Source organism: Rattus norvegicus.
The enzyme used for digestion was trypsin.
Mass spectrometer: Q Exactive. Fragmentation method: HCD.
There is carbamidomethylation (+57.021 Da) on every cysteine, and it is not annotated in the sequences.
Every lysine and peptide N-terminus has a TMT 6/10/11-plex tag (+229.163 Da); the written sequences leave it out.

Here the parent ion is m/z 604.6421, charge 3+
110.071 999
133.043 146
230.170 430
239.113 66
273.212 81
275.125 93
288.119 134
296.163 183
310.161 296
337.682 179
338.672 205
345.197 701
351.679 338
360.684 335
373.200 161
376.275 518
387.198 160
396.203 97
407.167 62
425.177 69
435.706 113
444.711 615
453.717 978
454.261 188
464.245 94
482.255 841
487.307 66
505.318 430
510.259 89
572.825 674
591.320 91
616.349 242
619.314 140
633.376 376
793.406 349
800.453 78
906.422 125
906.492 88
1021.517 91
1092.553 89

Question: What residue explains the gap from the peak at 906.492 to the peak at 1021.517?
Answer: The distance between the peaks is 115.025, which fits the residue mass of aspartate (D), 115.027.

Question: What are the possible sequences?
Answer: DHHTADLCQQ(deam)K (confidence 0.98)

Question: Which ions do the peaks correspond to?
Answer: immonium H 110.071 | immonium C(cam) 133.043 | tag ion 230.170 | int. HT 239.113 | int. HH 275.125 | int. TAD 288.119 | b3^2 310.161 | b1 345.197 | b4-H2O^2 351.679 | b4^2 360.684 | y1 376.275 | b5-H2O^2 387.198 | b5^2 396.203 | int. HTAD 425.177 | b6-H2O^2 444.711 | b6^2 453.717 | a2 454.261 | b2-H2O 464.245 | b2 482.255 | y2-H2O 487.307 | y2 505.318 | b7^2 510.259 | a3 591.320 | y3-NH3 616.349 | b3 619.314 | y3 633.376 | y4 793.406 | b6 906.422 | y5 906.492 | y6 1021.517 | y7 1092.553

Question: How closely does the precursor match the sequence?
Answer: m/z calculated: 604.6419. Resulting error: +0.4 ppm.

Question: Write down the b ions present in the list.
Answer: b1, b2, b3, b4, b5, b6 and b7.

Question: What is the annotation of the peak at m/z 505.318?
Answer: m/z 505.318: y2, the last 2 residues (QK), charge 1+.